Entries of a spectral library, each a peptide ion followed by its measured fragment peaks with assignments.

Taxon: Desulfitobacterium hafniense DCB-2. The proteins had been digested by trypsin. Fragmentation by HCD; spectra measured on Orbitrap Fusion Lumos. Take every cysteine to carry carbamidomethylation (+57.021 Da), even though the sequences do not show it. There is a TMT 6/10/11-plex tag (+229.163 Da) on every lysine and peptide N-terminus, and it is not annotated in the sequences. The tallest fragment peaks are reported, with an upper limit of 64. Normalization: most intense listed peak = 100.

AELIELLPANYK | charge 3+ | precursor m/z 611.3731
102.055|6% = Imm-E
111.044|10%
113.060|6%
120.081|15%
133.086|42%
136.076|11% = Imm-Y
136.458|6%
137.060|4%
141.103|14%
145.711|4%
155.071|9%
168.417|4%
169.098|19%
177.112|7%
178.247|5%
178.252|95%
178.766|4%
179.894|4%
193.989|6%
209.817|4%
218.203|5%
219.790|4%
230.171|50% = tag ion
230.178|5%
255.595|5%
263.195|5%
270.961|5%
281.743|6%
283.141|6% = internal-PAN
290.820|5%
316.220|10%
328.189|6%
342.850|5%
344.215|36%
376.278|25% = y1
378.026|5%
386.263|6%
402.257|5% = a2
410.493|5%
411.242|8% = y5(2+)
429.305|17%
430.252|21% = b2
457.300|43%
474.578|5%
496.348|7%
509.103|5%
510.542|5%
539.341|20% = y2
540.337|94%
543.336|28% = b3
574.237|5%
583.380|17%
653.386|22% = y3
656.422|35% = b4
657.326|6%
712.422|7%
724.422|21% = y4
757.468|10% = a5
785.464|100% = b5
804.449|7% = y5-NH3
821.475|45% = y5
882.407|5%
898.548|21% = b6
1311.376|5%
How sure: high

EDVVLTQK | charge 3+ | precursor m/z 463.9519
101.071|2% = Imm-Q
110.072|3%
119.082|2%
142.123|1%
152.107|1%
178.253|2%
187.145|2% = internal-LT-CO
195.077|1%
197.129|2% = internal-LT-H2O
212.104|1% = internal-TQ-H2O
215.140|3% = internal-LT
230.114|3% = internal-TQ
230.171|18% = tag ion
230.178|1%
243.666|5%
244.158|5% = y2-NH3(2+)
252.672|1% = y2(2+)
264.156|6%
273.213|1%
301.208|3%
303.196|1% = y3(2+)
313.245|1%
331.219|2% = a1
355.720|1%
359.214|6% = b1
376.277|41% = y1
402.257|3%
413.234|1%
436.277|1%
457.299|1%
473.239|2%
474.242|100% = b2
486.326|3% = y2-H2O
487.310|16% = y2-NH3
504.337|32% = y2
544.331|1%
545.316|13% = a3
561.358|1%
570.347|2%
571.368|1%
572.327|2%
572.371|3%
573.311|87% = b3
573.372|3%
587.374|2% = y3-H2O
598.342|1%
605.385|31% = y3
615.369|5%
644.384|10% = a4
672.379|58% = b4
700.459|4% = y4-H2O
718.469|8% = y4
757.469|2% = a5
785.464|8% = b5
868.501|1% = b6-H2O
How sure: high